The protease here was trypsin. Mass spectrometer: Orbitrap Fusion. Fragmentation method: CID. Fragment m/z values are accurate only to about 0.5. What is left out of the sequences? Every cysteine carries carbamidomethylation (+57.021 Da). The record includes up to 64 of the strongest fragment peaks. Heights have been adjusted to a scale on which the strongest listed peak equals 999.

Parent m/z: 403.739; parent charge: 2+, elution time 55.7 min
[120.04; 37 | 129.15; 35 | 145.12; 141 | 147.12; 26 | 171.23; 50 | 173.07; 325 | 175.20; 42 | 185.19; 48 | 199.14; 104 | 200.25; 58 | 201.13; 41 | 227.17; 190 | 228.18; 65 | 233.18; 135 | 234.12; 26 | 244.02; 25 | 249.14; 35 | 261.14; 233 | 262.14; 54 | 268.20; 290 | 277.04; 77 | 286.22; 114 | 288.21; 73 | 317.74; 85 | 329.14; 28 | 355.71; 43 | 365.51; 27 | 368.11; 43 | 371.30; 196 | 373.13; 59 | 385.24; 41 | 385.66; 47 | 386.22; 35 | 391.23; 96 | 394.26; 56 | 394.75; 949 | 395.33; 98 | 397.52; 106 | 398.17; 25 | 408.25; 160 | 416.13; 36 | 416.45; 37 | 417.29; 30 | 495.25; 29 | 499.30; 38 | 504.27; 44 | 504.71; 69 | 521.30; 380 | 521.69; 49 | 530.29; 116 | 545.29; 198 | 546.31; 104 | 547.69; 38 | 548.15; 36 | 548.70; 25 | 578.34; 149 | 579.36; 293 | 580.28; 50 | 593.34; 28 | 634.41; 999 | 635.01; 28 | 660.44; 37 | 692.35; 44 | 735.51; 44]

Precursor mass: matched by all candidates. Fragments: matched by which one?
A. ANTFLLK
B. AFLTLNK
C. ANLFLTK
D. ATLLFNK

ATLLFNK, labeled D. For the b and y ions, the match counts are 7 for A, 6 for B, 4 for C and 12 for D.

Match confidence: high, 99%
Fragment matches:
m/z 147.12: y1 +K
m/z 261.14: y2 +N
m/z 408.25: y3 +F
m/z 521.30: y4 +L
m/z 634.41: y5 +L
m/z 317.74: y5(2+)
m/z 735.51: y6 +T
m/z 173.07: b2 +AT
m/z 286.22: b3 +L
m/z 660.44: b6 +LFN
m/z 129.15: y1-H2O
m/z 391.23: y3-NH3
m/z 504.27: y4-NH3
m/z 268.20: b3-H2O
m/z 145.12: a2
m/z 371.30: a4
m/z 394.75: p-H2O(2+)
m/z 120.04: immonium F